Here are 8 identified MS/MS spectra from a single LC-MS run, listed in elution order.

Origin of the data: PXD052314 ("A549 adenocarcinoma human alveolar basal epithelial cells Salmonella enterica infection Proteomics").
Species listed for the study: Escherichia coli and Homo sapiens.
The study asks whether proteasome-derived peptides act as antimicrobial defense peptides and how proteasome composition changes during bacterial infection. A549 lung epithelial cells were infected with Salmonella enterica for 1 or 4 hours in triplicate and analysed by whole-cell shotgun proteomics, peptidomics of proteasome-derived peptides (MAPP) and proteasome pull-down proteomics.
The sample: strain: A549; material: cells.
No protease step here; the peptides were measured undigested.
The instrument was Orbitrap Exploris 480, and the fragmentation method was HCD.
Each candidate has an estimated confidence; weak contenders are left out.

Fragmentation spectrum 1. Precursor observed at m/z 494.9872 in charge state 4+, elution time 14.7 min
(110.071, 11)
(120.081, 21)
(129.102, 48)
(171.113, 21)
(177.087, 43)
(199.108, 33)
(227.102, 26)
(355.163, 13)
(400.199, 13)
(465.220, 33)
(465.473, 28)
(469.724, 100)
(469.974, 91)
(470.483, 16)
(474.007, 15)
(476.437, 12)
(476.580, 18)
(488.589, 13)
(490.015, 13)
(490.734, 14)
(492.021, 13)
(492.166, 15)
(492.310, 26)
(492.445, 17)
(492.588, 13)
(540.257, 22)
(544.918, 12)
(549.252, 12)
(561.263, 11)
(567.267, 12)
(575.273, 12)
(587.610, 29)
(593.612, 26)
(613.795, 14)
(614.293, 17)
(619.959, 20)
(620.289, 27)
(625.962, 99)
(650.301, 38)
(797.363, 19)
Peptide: TPEQEKDKSHFTDKETG
Confidence: probable
Ions assigned:
m/z 110.071: immonium H
m/z 120.081: immonium F
m/z 171.113: a2+
m/z 177.087: y2+
m/z 199.108: b2+
m/z 227.102: int(PE)
m/z 355.163: int(PEQ)
m/z 469.724: y16++++
m/z 469.974: y16++++ 13C
m/z 549.252: y5+
m/z 593.612: y15+++
m/z 625.962: y16+++
m/z 650.301: y6+
m/z 797.363: y7+

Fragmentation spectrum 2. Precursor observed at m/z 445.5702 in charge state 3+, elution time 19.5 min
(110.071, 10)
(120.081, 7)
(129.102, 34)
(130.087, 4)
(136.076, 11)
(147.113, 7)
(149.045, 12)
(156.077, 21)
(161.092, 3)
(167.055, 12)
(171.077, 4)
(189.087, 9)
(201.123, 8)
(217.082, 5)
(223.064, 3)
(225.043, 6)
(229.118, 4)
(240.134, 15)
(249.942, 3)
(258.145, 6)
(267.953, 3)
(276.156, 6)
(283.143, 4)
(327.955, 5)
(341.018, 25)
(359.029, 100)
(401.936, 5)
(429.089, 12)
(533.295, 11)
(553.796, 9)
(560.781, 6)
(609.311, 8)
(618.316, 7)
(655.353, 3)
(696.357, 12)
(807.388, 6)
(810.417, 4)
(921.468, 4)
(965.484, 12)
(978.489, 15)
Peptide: VEKGPQYGTVEK
Confidence: confident
Ions assigned:
m/z 129.102: y1-H2O+
m/z 130.087: y1-NH3+
m/z 136.076: immonium Y
m/z 147.113: y1+
m/z 201.123: a2+
m/z 229.118: b2+
m/z 258.145: y2-H2O+
m/z 276.156: y2+
m/z 533.295: y5+
m/z 553.796: y10++
m/z 609.311: y11-H2O++
m/z 618.316: y11++
m/z 696.357: y6+
m/z 807.388: y7-NH3+
m/z 921.468: y8+
m/z 978.489: y9+

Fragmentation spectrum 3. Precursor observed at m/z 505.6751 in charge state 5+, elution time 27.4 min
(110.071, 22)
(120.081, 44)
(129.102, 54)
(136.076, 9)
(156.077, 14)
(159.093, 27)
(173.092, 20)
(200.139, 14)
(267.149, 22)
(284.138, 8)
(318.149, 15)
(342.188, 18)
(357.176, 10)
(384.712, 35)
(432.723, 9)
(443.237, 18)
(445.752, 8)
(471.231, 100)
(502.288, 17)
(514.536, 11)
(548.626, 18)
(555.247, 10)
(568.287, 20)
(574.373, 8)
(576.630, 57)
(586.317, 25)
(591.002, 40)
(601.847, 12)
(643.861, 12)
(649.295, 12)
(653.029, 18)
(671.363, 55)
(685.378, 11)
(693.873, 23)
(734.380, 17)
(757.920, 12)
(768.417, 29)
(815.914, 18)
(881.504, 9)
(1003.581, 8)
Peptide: RAGGEPWGAKKPRHDLPPYRVH
Confidence: probable
Ions assigned:
m/z 110.071: immonium H
m/z 136.076: immonium Y
m/z 156.077: y1+
m/z 159.093: immonium W
m/z 200.139: int(AK)
m/z 284.138: int(PW)
m/z 342.188: b4+
m/z 384.712: y6++
m/z 443.237: a5+
m/z 471.231: b5+
m/z 548.626: b15+++
m/z 568.287: b6+
m/z 586.317: b16+++
m/z 591.002: y15+++
m/z 653.029: y16+++
m/z 671.363: y5+
m/z 685.378: y17+++
m/z 693.873: y11++
m/z 757.920: y12++
m/z 768.417: y6+
m/z 881.504: y7+

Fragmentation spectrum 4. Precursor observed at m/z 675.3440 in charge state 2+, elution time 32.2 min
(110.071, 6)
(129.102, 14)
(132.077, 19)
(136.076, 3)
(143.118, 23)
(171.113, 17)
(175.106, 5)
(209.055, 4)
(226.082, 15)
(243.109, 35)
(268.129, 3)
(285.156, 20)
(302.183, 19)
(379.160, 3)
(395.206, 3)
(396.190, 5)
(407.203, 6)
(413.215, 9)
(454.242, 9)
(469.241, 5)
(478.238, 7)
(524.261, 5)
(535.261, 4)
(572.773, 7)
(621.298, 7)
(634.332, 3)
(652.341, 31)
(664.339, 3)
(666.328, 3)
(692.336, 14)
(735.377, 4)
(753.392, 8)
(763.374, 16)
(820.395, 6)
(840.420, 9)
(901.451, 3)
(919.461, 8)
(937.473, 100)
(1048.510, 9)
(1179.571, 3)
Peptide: GLNQPSTPTHAAGV
Confidence: confident
Ions assigned:
m/z 110.071: immonium H
m/z 143.118: a2+
m/z 171.113: b2+
m/z 175.106: y2+
m/z 243.109: int(NQ)
m/z 268.129: b3-NH3+
m/z 285.156: b3+
m/z 395.206: b4-H2O+
m/z 396.190: b4-NH3+
m/z 407.203: int(PTHA)
m/z 413.215: b4+
m/z 454.242: y5+
m/z 469.241: y10++
m/z 478.238: int(PTHAA)
m/z 524.261: y11-H2O++
m/z 535.261: int(PTHAAG)
m/z 621.298: int(PSTPTH)
m/z 634.332: y7-H2O+
m/z 652.341: y7+
m/z 735.377: y8-H2O+
m/z 753.392: y8+
m/z 840.420: y9+
m/z 919.461: y10-H2O+
m/z 937.473: y10+
m/z 1048.510: y11-NH3+
m/z 1179.571: y12+

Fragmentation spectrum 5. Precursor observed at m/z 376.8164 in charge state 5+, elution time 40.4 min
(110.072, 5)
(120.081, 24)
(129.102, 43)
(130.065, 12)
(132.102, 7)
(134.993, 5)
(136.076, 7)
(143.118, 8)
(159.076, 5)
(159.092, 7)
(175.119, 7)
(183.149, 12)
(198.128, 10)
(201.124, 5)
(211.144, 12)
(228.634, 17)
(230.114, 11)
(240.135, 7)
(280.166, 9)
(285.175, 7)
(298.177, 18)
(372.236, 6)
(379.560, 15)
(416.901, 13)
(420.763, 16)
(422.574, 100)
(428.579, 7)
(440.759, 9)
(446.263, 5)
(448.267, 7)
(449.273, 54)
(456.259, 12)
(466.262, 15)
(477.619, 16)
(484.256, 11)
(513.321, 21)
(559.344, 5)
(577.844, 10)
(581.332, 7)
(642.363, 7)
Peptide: PLSWIEEKGPGLKRNR
Confidence: confident
Ions assigned:
m/z 159.092: immonium W
m/z 175.119: y1+
m/z 183.149: a2+
m/z 211.144: b2+
m/z 280.166: b3-H2O+
m/z 298.177: b3+
m/z 372.236: y6++
m/z 420.763: y7++
m/z 428.579: y11+++
m/z 440.759: y8-NH3++
m/z 449.273: y8++
m/z 456.259: a4+
m/z 484.256: b4+
m/z 513.321: y9++
m/z 577.844: y10++
m/z 642.363: y11++

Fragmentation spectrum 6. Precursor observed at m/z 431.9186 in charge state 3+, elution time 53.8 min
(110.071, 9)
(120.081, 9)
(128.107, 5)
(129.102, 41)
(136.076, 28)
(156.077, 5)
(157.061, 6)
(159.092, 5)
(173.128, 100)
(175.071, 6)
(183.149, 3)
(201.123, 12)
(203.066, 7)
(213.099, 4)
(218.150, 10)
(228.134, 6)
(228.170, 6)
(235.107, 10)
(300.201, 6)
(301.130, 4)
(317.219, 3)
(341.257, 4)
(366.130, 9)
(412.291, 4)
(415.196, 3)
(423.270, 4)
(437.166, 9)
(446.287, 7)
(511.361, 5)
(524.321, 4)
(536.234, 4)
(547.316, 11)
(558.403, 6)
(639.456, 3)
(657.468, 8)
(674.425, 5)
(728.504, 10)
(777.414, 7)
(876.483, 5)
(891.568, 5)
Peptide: SISDYAVKIVKA
Confidence: confident
Ions assigned:
m/z 136.076: immonium Y
m/z 173.128: a2+
m/z 175.071: int(SD-CO)
m/z 201.123: b2+
m/z 203.066: int(SD)
m/z 218.150: y2+
m/z 228.170: int(VK)
m/z 235.107: int(YA)
m/z 317.219: y3+
m/z 341.257: int(VKI)
m/z 366.130: int(SDY)
m/z 412.291: y4-H2O+
m/z 437.166: int(SDYA)
m/z 446.287: y8++
m/z 547.316: y10++
m/z 558.403: y5+
m/z 657.468: y6+
m/z 728.504: y7+
m/z 891.568: y8+

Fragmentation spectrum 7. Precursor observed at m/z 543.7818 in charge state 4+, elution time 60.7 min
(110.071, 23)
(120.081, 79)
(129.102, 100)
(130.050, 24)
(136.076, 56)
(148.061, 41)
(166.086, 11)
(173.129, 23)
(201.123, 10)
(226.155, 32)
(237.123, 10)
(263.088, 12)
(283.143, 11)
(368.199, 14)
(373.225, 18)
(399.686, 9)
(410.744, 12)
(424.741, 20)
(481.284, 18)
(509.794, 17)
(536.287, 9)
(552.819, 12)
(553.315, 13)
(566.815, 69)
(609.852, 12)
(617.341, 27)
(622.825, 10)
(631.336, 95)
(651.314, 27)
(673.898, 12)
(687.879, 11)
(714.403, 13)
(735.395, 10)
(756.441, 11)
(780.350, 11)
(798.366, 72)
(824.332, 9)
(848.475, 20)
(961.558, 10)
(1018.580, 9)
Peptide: AGVDHRVILGNELPKFYDE
Confidence: confident
Ions assigned:
m/z 110.071: immonium H
m/z 120.081: immonium F
m/z 130.050: y1-H2O+
m/z 136.076: immonium Y
m/z 148.061: y1+
m/z 226.155: int(PK)
m/z 263.088: y2+
m/z 368.199: b7++
m/z 373.225: int(PKF)
m/z 399.686: y6++
m/z 424.741: b8++
m/z 481.284: b9++
m/z 509.794: b10++
m/z 536.287: int(PKFY)
m/z 566.815: b11++
m/z 622.825: b12-NH3++
m/z 631.336: b12++
m/z 651.314: int(PKFYD)
m/z 687.879: b13++
m/z 735.395: b7+
m/z 780.350: y6-H2O+
m/z 798.366: y6+
m/z 848.475: b8+
m/z 961.558: b9+
m/z 1018.580: b10+

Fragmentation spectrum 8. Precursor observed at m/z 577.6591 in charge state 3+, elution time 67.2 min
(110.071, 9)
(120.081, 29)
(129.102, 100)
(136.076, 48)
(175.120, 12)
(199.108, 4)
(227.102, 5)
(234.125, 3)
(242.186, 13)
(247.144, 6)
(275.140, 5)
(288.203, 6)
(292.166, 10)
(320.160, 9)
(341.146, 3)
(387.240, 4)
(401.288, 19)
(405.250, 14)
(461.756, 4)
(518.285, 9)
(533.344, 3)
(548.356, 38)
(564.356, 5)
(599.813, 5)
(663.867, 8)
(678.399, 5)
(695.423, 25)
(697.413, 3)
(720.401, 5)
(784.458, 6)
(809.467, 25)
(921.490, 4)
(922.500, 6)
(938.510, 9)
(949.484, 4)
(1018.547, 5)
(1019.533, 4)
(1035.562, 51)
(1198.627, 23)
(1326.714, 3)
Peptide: YKIKYPENFFLLR
Confidence: confident
Ions assigned:
m/z 120.081: immonium F
m/z 136.076: immonium Y
m/z 175.120: y1+
m/z 199.108: int(PE-CO)
m/z 227.102: int(PE)
m/z 242.186: int(KI)
m/z 275.140: b2-NH3+
m/z 288.203: y2+
m/z 292.166: b2+
m/z 341.146: int(PEN)
m/z 387.240: b3-H2O+
m/z 401.288: y3+
m/z 405.250: b3+
m/z 461.756: b7++
m/z 518.285: y8++
m/z 533.344: b4+
m/z 548.356: y4+
m/z 599.813: y9++
m/z 663.867: y10++
m/z 678.399: b5-H2O+
m/z 695.423: y5+
m/z 720.401: y11++
m/z 784.458: y12++
m/z 809.467: y6+
m/z 921.490: y7-NH3+
m/z 922.500: b7+
m/z 938.510: y7+
m/z 1035.562: y8+
m/z 1198.627: y9+
m/z 1326.714: y10+